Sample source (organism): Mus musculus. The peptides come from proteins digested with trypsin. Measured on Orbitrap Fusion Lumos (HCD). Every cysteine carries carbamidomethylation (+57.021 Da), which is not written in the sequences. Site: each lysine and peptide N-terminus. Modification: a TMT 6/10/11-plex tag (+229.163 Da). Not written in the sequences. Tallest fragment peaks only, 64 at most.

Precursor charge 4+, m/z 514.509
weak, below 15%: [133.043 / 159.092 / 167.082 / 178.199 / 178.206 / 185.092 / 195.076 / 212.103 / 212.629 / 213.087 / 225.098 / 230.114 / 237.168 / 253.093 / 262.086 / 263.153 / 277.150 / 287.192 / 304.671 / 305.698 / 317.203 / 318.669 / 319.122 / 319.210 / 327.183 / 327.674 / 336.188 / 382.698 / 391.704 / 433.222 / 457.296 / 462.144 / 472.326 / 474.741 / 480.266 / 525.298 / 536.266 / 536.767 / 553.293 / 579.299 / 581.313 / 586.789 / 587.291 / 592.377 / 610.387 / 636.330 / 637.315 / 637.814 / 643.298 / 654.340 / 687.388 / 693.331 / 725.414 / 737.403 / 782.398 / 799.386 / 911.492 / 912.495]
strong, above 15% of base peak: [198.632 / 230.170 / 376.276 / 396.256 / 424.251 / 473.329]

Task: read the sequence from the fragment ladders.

The precursor is at m/z 514.509, its charge is 4+, and its neutral mass is 2054.007 Da.

y series read C-terminus first; origin at water plus a proton (19.018):
y1 376.276: +357.258 = K(+229.16)
y2 473.329: +97.053 = P
y3 610.387: +137.058 = H
y4 725.414: +115.027 = D
y5 911.492: +186.078 = W
Final y -> MH+: 1143.52 = residues not identified by this step

b ions read from the N-terminal end; the starting point is a proton (1.007):
b1 287.192: +286.185 = G with the terminal +229.16
b2 424.251: +137.059 = H
b3 553.293: +129.042 = E
b4 654.340: +101.047 = T
b5 782.398: +128.058 = Q

Between the cleavages of b 782.398 and y 911.492, by the precursor mass: 362.13 = residues not identified by this step

From these steps alone: GHETQ<gap 362.13>WDHPK.

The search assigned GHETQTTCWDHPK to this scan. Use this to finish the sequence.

Gap 362.13 -> TTC[+57.0215] (362.126)
Its calculated mass is 2054.005 Da, and the precursor gives 2054.007.

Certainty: confident, 99%
Marked peaks:
* 473.329 = y2
* 424.251 = b2
* 376.276 = y1
* 230.170 = whole tag
* 396.256 = a2
* 553.293 = b3
* 287.192 = b1
* 277.150 = b3^2+
* 212.629 = b2^2+
* 610.387 = y3
* 318.669 = b4-18^2+
* 654.340 = b4
* 327.674 = b4^2+
* 237.168 = y2^2+
* 159.092 = immonium W
* 636.330 = b4-18
* 462.144 = internal CWD
* 725.414 = y4
* 587.291 = y7^2+ isotope
* 536.767 = y6^2+ isotope
* 525.298 = a3
* 637.814 = y8^2+ isotope
* 305.698 = y3^2+
* 133.043 = immonium C(cam)
* 586.789 = y7^2+
* 536.266 = y6^2+
* 782.398 = b5
* 262.086 = internal TC
* 433.222 = b6-18^2+
* 637.315 = y8^2+
* 391.704 = b5^2+
* 230.114 = internal TQ
* 382.698 = b5-18^2+
* 592.377 = y3-18
* 911.492 = y5
* 253.093 = internal DH
* 225.098 = internal DH-28
* 212.103 = internal TQ-18